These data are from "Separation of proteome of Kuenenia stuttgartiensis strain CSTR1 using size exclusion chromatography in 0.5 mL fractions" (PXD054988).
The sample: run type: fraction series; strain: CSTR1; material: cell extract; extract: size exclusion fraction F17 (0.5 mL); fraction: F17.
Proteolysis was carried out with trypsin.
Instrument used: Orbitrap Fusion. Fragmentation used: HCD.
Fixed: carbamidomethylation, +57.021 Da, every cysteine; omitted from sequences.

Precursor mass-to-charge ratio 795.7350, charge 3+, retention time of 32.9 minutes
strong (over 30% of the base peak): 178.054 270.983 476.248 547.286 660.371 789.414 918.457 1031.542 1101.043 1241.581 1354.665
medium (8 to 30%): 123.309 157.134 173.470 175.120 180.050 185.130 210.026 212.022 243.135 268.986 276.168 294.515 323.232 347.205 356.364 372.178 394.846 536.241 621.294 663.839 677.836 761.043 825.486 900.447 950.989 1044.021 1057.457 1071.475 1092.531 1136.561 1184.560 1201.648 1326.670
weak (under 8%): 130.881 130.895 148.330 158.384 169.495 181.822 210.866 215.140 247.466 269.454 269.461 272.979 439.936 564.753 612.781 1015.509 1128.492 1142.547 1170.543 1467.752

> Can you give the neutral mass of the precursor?
From (m/z − 1.00728) × 3 we get 2384.183 Da.

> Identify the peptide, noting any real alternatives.
IANGEGEREDIGLLEELAEATR
Probability correct: 0.99

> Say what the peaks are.
175.120 y1 | 276.168 y2 | 347.205 y3 | 476.248 y4 | 547.286 y5 | 660.371 y6 | 789.414 y7 | 918.457 y8 | 1031.542 y9 | 1201.648 y11 | 950.989 y17^2 | 1015.509 y18^2 | 1044.021 y19^2 | 1101.043 y20^2 | 1136.561 y21^2 | 185.130 b2 | 1071.475 b10 | 536.241 b10^2 | 1184.560 b11 | 1241.581 b12 | 621.294 b12^2 | 1354.665 b13 | 677.836 b13^2 | 1467.752 b14 | 900.447 y8-H2O | 1092.531 y20-NH3^2 | 612.781 b12-NH3^2 | 157.134 a2 | 1326.670 a13 | 215.140 internal-LE-CO | 243.135 internal-LE | 372.178 internal-LEE